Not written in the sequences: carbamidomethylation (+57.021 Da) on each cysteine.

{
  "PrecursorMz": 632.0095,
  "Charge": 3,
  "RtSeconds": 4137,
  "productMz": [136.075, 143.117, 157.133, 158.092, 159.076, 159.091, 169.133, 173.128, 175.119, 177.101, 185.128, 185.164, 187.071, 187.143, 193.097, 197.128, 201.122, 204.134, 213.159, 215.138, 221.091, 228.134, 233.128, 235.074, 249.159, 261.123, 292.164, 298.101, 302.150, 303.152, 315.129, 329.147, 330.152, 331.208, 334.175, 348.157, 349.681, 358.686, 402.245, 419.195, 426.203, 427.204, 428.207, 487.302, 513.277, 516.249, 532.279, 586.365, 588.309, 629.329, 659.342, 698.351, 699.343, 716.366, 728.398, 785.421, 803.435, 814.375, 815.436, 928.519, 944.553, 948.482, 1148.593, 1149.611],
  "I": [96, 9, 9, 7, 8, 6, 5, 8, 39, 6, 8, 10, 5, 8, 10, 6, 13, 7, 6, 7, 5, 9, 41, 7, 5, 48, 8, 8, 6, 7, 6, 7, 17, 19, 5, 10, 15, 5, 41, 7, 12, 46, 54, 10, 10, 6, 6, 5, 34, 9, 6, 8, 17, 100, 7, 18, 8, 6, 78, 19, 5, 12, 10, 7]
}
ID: ISM[+31.9898]LAVVGYLVQENGIR
Estimated probability: 0.85
PTMs: dioxidation on M3 | Formula: C83H140N22O26S | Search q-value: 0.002 | Precursor neutral mass: 1893.007 Da | Order not fixed by the main ion series: I1-S2, M3-V7, E13-I16
Matched peaks: 175.119 [y1], 588.309 [y5], 716.366 [y6], 358.686 [y6++], 815.436 [y7], 928.519 [y8], 1148.593 [y10], 201.122 [b2], 803.435 [b8], 158.092 [y1-NH3], 698.351 [y6-H2O], 699.343 [y6-NH3], 349.681 [y6-H2O++], 629.329 [b6-H2O], 728.398 [b7-H2O], 785.421 [b8-H2O], 948.482 [b9-H2O], 173.128 [a2], 157.133 [int LA-CO], 185.128 [int LA], 185.164 [int LV-CO], 193.097 [int GY-CO], 213.159 [int LV], 221.091 [int GY], 228.134 [int VQ], 334.175 [int GYL], 348.157 [int M[+31.9898]LA], 136.075 [immonium Y]

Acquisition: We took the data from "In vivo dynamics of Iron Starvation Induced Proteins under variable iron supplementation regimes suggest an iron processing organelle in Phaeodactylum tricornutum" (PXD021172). Sampled organism(s): Phaeodactylum tricornutum. The digesting enzyme was trypsin. Data were collected on Q Exactive Plus.